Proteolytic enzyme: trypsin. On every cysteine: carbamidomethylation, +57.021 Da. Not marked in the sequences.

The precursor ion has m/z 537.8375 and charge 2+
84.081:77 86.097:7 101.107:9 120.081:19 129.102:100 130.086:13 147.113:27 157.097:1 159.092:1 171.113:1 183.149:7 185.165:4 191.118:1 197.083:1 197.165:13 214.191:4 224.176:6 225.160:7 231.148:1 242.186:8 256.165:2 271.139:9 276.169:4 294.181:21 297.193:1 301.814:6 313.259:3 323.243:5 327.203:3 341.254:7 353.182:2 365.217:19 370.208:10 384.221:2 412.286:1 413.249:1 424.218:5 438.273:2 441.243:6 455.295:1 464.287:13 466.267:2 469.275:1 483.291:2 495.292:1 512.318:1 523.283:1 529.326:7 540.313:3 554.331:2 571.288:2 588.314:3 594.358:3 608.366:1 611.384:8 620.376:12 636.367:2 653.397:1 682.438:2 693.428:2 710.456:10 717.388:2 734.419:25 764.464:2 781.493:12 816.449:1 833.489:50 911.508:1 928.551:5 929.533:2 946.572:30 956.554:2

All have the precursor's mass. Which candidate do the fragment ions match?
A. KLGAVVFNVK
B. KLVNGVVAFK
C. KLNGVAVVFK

The peptide is KLVNGVVAFK (B). Matched b and y ions per candidate: 5 for A, 15 for B and 10 for C.

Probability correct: 0.99
Peak labels:
129.10	y1-H2O
84.08	imm(K-NH3)
833.49	y8
946.57	y9
147.11	y1
734.42	y7
294.18	y2
120.08	imm(F)
365.22	y3
130.09	y1-NH3
464.29	y4
781.49	b8
620.38	y6
710.46	b7
370.21	int VNGV
101.11	a1
271.14	int VNG
611.38	b6
242.19	b2
225.16	b2-NH3
86.10	imm(L/I)
529.33	parent-NH3 2+
341.25	b3
224.18	b2-H2O
323.24	b3-H2O
276.17	y2-H2O
214.19	a2
594.36	b6-NH3
313.26	a3
327.20	int LVN
438.27	b4-NH3
717.39	y7-NH3
384.22	int LVNG
764.46	b8-NH3
693.43	b7-NH3
256.17	int GVV
495.29	b5-NH3
512.32	b5
157.10	int GV
455.30	b4
297.19	b6-H2O 2+
171.11	int VA